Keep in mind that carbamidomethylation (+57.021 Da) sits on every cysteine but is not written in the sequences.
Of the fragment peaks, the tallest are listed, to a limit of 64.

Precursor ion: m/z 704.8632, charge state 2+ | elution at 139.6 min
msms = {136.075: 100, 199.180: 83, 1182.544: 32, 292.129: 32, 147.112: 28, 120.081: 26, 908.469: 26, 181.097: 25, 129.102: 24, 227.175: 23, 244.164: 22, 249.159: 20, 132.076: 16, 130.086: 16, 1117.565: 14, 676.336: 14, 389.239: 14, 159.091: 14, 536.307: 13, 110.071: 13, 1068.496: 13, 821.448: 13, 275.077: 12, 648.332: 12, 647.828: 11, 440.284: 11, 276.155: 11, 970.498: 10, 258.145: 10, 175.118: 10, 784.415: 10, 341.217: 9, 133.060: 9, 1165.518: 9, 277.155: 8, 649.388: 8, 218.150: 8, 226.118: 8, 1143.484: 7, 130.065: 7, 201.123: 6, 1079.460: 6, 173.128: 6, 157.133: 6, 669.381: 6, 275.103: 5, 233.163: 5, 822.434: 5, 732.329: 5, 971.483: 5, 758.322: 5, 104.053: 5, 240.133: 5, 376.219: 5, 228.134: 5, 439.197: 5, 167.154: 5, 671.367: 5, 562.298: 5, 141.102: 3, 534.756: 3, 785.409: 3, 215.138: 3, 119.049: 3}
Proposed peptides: {"LINCSGDIFLEK": "almost certain, 99%"}
Mods: only the fixed ones
Molecular formula: C62H101N15O20S
Calculated monoisotopic mass: 1407.7068 Da
Share of listed intensity explained: 41%
Protein match: AP-3 complex subunit mu-1 (AP3M1, Q9Y2T2)
Species: Homo sapiens
Order not fixed by the main ion series: G6-D7
Marked peaks: 147.112 -> y1, 276.155 -> y2, 389.239 -> y3, 536.307 -> y4, 649.388 -> y5, 821.448 -> y7, 908.469 -> y8, 1068.496 -> y9, 534.756 -> y9(2+), 1182.544 -> y10, 227.175 -> b2, 341.217 -> b3, 129.102 -> y1-H2O, 130.086 -> y1-NH3, 258.145 -> y2-H2O, 1165.518 -> y10-NH3, 199.180 -> a2, 120.081 -> immonium F

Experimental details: The analysed material came from Homo sapiens. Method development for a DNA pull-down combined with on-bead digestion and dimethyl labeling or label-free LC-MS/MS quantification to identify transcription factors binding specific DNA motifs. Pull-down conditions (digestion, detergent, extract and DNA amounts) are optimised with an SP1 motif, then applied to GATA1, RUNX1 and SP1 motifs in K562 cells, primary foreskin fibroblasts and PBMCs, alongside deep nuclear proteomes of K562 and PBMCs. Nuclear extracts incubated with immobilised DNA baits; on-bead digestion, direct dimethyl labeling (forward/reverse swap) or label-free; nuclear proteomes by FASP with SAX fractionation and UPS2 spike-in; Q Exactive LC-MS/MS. For these spectra the fragmentation method was HCD.